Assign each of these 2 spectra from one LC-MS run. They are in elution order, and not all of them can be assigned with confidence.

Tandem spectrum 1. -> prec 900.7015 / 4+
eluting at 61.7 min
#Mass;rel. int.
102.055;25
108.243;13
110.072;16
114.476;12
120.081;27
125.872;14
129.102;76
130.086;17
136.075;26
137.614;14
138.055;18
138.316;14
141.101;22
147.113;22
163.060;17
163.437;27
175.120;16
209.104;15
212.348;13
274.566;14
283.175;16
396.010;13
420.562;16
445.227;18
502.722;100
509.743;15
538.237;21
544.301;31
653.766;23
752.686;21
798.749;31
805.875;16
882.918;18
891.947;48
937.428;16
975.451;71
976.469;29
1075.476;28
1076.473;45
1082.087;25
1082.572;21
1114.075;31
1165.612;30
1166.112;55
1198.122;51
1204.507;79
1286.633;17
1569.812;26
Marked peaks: 147.113 -> y1 | 975.451 -> y9 | 1286.633 -> y12 | 798.749 -> y23+++ | 209.104 -> b2 | 445.227 -> b4 | 544.301 -> b5 | 502.722 -> b9++ | 1075.476 -> b10 | 538.237 -> b10++ | 1204.507 -> b11 | 129.102 -> y1-H2O | 130.086 -> y1-NH3 | 283.175 -> int. GPK | 102.055 -> immonium E | 110.072 -> immonium H | 1076.473 -> b10 isotope
Possible peptides:
* AHVHVSEEDAEPAGM[Oxidation]LQVLGPKPTLPEGTEDTVK picked at isotope +2 | 0.50
* AHVHVSEEDAEPAGM[Oxidation]LQ[Deamidated]VLGPKPTLPEGTEDTVK picked at isotope +1 | 0.40
The extra dalton could be deamidation or an isotope peak.

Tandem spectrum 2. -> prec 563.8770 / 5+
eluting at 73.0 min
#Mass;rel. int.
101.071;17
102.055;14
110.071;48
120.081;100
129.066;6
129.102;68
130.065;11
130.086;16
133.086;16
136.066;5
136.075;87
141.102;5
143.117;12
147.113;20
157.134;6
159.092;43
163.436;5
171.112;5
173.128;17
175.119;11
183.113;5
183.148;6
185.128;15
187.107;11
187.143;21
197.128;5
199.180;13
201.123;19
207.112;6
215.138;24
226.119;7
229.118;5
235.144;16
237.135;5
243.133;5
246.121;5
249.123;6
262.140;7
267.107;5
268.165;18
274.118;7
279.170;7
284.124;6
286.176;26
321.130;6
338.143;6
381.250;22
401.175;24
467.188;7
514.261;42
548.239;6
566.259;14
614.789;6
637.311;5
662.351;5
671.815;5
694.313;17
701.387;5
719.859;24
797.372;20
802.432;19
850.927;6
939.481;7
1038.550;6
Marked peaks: 147.113 -> y1 | 701.387 -> y6 | 802.432 -> y7 | 939.481 -> y8 | 1038.550 -> y9 | 662.351 -> y12++ | 719.859 -> y13++ | 850.927 -> y15++ | 267.107 -> b2 | 338.143 -> b3 | 467.188 -> b4 | 566.259 -> b5 | 694.313 -> b6 | 129.102 -> y1-H2O | 130.086 -> y1-NH3 | 548.239 -> b5-H2O | 102.055 -> a1 | 201.123 -> int. EV-CO | 229.118 -> int. EV | 246.121 -> int. SW-CO | 274.118 -> int. SW | 101.071 -> immonium Q | 110.071 -> immonium H | 120.081 -> immonium F | 136.075 -> immonium Y | 159.092 -> immonium W
Possible peptides:
* EHAEVQFSWYVDGVEVHTAETRPK picked at isotope +1 | 0.99
Formula: C126H184N34O40
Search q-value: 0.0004
Residues the ladder does not order: E1-H2, F7-W9, Y10-V11, G13-E15, A19-P23

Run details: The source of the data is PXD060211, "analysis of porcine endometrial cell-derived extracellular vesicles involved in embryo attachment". Sampled organism(s): Sus scrofa domesticus. Experimental condition: strain: primary endometrial cells; material: extracellular vesicles from cell culture medium; medium: DMEM without fetal bovine serum. Protease: trypsin. These spectra were measured on Q Exactive.